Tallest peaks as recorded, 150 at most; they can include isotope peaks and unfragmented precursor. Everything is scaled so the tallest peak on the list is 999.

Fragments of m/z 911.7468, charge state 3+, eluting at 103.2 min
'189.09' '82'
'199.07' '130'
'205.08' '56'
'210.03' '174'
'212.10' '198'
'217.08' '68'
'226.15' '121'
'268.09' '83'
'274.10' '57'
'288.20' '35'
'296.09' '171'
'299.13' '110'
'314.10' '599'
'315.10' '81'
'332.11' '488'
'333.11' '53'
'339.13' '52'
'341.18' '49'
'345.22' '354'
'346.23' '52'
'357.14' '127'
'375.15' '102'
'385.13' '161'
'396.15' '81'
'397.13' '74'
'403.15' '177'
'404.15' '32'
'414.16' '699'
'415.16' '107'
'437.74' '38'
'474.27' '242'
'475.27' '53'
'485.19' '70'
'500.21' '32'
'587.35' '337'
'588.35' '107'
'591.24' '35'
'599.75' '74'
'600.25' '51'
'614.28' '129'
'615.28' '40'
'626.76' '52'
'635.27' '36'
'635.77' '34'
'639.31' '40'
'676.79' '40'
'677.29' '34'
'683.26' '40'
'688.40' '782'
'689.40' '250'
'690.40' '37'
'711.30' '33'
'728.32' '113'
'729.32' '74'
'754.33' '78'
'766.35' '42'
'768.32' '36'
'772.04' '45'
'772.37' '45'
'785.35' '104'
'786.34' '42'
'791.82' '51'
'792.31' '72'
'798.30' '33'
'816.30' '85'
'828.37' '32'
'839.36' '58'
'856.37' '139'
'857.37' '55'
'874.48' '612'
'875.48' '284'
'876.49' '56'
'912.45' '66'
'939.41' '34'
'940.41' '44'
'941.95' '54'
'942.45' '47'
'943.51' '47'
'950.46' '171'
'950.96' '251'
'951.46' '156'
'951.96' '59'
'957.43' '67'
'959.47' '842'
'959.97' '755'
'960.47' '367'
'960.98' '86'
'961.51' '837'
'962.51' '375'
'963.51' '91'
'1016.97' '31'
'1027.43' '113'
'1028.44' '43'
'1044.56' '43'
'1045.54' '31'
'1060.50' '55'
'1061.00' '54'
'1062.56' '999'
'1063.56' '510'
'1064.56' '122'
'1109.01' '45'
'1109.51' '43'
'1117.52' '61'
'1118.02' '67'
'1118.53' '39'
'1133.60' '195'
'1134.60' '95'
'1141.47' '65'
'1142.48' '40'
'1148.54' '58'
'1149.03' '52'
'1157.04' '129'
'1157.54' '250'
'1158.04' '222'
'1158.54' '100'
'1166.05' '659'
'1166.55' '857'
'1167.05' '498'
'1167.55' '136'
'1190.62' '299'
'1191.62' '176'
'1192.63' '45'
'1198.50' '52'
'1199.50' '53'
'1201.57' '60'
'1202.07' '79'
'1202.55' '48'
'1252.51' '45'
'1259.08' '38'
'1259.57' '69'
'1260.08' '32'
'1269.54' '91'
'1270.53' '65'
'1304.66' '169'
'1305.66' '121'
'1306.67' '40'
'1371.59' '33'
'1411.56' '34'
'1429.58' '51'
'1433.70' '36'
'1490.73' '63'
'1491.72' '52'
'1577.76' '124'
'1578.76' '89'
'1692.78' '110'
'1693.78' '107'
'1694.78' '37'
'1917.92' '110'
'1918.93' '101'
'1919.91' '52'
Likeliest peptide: ESDAPNSDPKDSGENGATSWTLEGLR, probability 0.99
Mods: none | Chemical formula: C112H173N33O47 | Theoretical neutral mass: 2732.2162 Da | Mass error: +0.9 ppm | Explained intensity: 84% | Organism: Drosophila melanogaster
Fragment assignments: a2 at 189.09; b2-H2O at 199.07; internal PN at 212.10; b2 at 217.08; internal PK at 226.15; y2 at 288.20; internal PNS at 299.13; b3-H2O at 314.10; b3-H2O M+1 at 315.10; b3 at 332.11; b3 M+1 at 333.11; internal DPK at 341.18; y3 at 345.22; y3 M+1 at 346.23; a4 at 375.15; b4-H2O at 385.13; b4 at 403.15; b4 M+1 at 404.15; internal PNSD at 414.16; internal PNSD M+1 at 415.16; y7 2+ at 437.74; y4 at 474.27; y4 M+1 at 475.27; y5 at 587.35; y5 M+1 at 588.35; internal PKDSGE at 614.28; internal PKDSGE M+1 at 615.28; internal PNSDPK at 639.31; b7-H2O at 683.26; y6 at 688.40; y6 M+1 at 689.40; b16-H2O 2+ at 791.82; b16-NH3 2+ at 792.31; b8-H2O at 798.30; b8 at 816.30; y7 at 874.48; y7 M+1 at 875.48; y7 M+2 at 876.49; y8-H2O at 943.51; y18-H2O 2+ at 950.46; y18-NH3 2+ at 950.96; y18-NH3 2+ M+1 at 951.46; y18-NH3 2+ M+2 at 951.96; y18 2+ at 959.47; y18 2+ M+1 at 959.97; y18 2+ M+2 at 960.47; y18 2+ M+3 at 960.98; y8 at 961.51; y8 M+1 at 962.51; y8 M+2 at 963.51; y19 2+ at 1016.97; y9-NH3 at 1045.54; y20 2+ at 1060.50; y20 2+ M+1 at 1061.00; y9 at 1062.56; y9 M+1 at 1063.56; y9 M+2 at 1064.56; y21-NH3 2+ at 1109.01; y21-NH3 2+ M+1 at 1109.51; y21 2+ at 1117.52; y21 2+ M+1 at 1118.02; y21 2+ M+2 at 1118.53; y10 at 1133.60; y10 M+1 at 1134.60; y22-H2O 2+ at 1157.04; y22-NH3 2+ at 1157.54; y22-NH3 2+ M+1 at 1158.04; y22-NH3 2+ M+2 at 1158.54; y22 2+ at 1166.05; y22 2+ M+1 at 1166.55; y22 2+ M+2 at 1167.05; y22 2+ M+3 at 1167.55; y11 at 1190.62; y11 M+1 at 1191.62; y11 M+2 at 1192.63; y23 2+ at 1201.57; y23 2+ M+1 at 1202.07; y24 2+ at 1259.08; y24 2+ M+1 at 1259.57; y24 2+ M+2 at 1260.08; y12 at 1304.66; y12 M+1 at 1305.66; y12 M+2 at 1306.67; b14-H2O at 1411.56; b14 at 1429.58; y13 at 1433.70; y14 at 1490.73; y14 M+1 at 1491.72; y15 at 1577.76; y15 M+1 at 1578.76; y16 at 1692.78; y16 M+1 at 1693.78; y16 M+2 at 1694.78; y18 at 1917.92; y18 M+1 at 1918.93

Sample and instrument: The analysed material came from Drosophila melanogaster. The study maps in vivo protein partners of Dicer-2 in adult fruit flies by anti-GFP immunoprecipitation and mass spectrometry. Dicer-2 null flies complemented with wild-type, helicase-mutant or RNase III-mutant GFP::Dicer-2 were compared with control lines (wild-type and GFP-expressing) after mock (TRIS) or Drosophila C virus injection, in triplicate. Sample conditions: material: whole adult flies; extract: anti-GFP immunoprecipitate. Protein cleavage by trypsin. For these measurements the instrument was Q Exactive.